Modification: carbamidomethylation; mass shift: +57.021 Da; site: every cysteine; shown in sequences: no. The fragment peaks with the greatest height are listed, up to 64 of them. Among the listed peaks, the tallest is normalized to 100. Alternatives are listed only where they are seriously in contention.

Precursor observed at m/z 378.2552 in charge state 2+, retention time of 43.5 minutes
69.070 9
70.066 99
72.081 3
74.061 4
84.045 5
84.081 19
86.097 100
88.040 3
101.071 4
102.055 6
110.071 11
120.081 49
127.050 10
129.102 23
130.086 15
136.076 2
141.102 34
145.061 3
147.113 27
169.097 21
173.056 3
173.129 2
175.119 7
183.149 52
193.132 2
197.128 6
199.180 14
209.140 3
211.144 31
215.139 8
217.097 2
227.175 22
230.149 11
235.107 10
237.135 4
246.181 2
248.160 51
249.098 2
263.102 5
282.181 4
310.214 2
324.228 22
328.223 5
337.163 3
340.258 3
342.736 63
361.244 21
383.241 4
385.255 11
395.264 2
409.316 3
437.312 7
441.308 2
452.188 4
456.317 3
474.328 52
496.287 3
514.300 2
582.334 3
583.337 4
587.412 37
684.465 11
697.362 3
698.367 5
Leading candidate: APILITK
Assignment confidence: very high
Intensity explained: 80%
Backbone bonds with an ion: 6 of 6
From protein: proton-translocating NAD(P)(+) transhydrogenase (MEDL_67660, A0A8S3VMN0)
Location: 317-323
Organism: Mytilus edulis
Fragment assignments:
y1: 147.113
y2: 248.160
y3: 361.244
y4: 474.328
y5: 587.412
y6: 684.465
y6²⁺: 342.736
b2: 169.097
b3: 282.181
b4: 395.264
y1-H2O: 129.102
y1-NH3: 130.086
y2-H2O: 230.149
y4-H2O: 456.317
a2: 141.102
internal PI-CO: 183.149
internal IT-H2O: 197.128
internal IL-CO: 199.180
internal PI: 211.144
internal IT: 215.139
internal IL: 227.175
internal LIT-H2O: 310.214
internal PIL: 324.228
internal LIT: 328.223
internal ILI: 340.258
internal PILI: 437.312
internal ILIT: 441.308
P immonium: 70.066
T immonium: 74.061
K-NH3 immonium: 84.081
L/I immonium: 86.097

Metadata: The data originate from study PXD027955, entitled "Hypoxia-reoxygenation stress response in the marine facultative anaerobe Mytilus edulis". organism=Mytilus edulis. Sample conditions: material: digestive gland mitochondria; extract: phosphoprotein enrichment; treatment: hypoxia-reoxygenation (10 min anoxia, 15 min reoxygenation). Proteolysis: trypsin. Instrument used: Q Exactive.